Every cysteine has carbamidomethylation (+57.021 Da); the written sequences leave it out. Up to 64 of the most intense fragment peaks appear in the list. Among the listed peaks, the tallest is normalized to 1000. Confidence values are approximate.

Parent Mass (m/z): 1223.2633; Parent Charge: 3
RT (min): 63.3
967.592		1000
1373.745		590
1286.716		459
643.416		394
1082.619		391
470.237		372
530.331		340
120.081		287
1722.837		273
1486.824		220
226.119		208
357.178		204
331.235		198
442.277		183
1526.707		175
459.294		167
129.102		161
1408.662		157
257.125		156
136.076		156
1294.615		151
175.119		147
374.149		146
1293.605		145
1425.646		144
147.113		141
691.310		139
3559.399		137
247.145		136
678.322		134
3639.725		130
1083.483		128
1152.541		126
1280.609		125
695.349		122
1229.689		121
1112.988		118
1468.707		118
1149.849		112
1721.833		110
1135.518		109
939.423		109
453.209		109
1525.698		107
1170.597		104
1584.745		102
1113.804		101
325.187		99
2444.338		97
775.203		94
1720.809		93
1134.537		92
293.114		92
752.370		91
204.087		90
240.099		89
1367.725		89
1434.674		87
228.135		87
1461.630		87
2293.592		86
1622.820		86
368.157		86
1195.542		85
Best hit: LAGNNPQGGSQQQQQQQQNM(ox)LSGFDPQVLAQALK [0.99]
Molecular formula: C153H247N49O54S; Calculated mass: 3666.7809 Da; Matched intensity: 59%; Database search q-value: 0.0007; Neutral mass: 3666.768 Da; Stretches of unproven order: L1-N5, P6-Q7, G9-Q12, Q15-M20, P26-V28, A32-L33
Annotated peaks: 967.592 y9; 1373.745 y13; 1286.716 y12; 643.416 y6; 1082.619 y10; 470.237 b5; 530.331 y5; 120.081 F immonium; 1486.824 y14; 226.119 int. PQ; 331.235 y3; 459.294 y4; 129.102 y1-H2O; 1408.662 b14; 257.125 int. QQ; 147.113 y1; 678.322 b7-NH3; 1152.541 b12; 1280.609 b13; 695.349 b7; 1229.689 y11; 1135.518 b12-NH3; 453.209 b5-NH3; 325.187 int. PQV; 1134.537 b12-H2O; 752.370 b8; 228.135 int. QV

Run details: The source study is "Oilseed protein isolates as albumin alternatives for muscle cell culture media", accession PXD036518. Proteolysis: trypsin. Run on Orbitrap Exploris 480, fragmented with HCD.